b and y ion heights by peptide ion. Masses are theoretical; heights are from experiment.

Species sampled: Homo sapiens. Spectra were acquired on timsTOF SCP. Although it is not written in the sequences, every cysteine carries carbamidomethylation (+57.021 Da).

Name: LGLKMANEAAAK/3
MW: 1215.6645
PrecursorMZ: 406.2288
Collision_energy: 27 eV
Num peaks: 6
289.1870 100 y3
360.2242 75 y4
489.2668 72 y5
543.3323 59 b5
674.3468 61 y7
805.3873 26 y8

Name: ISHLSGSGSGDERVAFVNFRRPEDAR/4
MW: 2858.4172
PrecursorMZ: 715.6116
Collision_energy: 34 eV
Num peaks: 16
246.1561 57 y2
338.1823 74 b3
361.1830 100 y3
442.2170 27 b10++
451.2664 44 b4
538.2984 6 b5
580.7996 43 y9++
587.2784 19 y5
595.3198 18 b6
682.3519 23 b7
703.8680 35 y11++
739.3866 41 y12++
788.9208 39 y13++
826.4053 34 b9
866.9713 29 y14++
931.4926 35 y15++

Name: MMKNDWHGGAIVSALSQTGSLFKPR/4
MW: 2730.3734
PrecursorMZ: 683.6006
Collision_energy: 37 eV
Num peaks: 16
272.1717 56 y2
400.2667 29 y3
453.2638 55 y8++
472.1993 40 b7++
547.3351 64 y4
560.8091 47 y10++
564.7393 73 b10++
620.2531 40 b5
621.2814 100 b11++
660.4191 30 y5
696.3857 67 y13++
747.4512 59 y6
749.8501 50 b14++
804.4727 30 y7
905.5203 42 y8
1033.5789 25 y9

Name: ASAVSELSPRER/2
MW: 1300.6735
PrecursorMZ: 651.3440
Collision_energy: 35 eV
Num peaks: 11
230.1135 100 b3
545.2566 54 b6
557.3154 61 y4
644.3475 50 y5
658.3406 21 b7
757.4315 79 y6
842.4254 83 b9
886.4741 29 y7
973.5061 31 y8
1127.5691 88 b11
1143.6117 11 y10

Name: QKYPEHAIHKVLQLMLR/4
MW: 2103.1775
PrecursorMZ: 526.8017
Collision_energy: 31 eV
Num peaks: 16
257.1608 70 b2
288.2030 73 y2
419.2435 45 y3
420.2242 94 b3
500.8204 38 y8++
517.2769 21 b4
532.3276 99 y4
569.3499 70 y9++
660.3862 72 y5
661.4105 100 y11++
729.9399 68 y12++
773.4702 49 y6
842.9876 82 y14++
843.4779 58 b14++
872.5386 54 y7
1000.6336 28 y8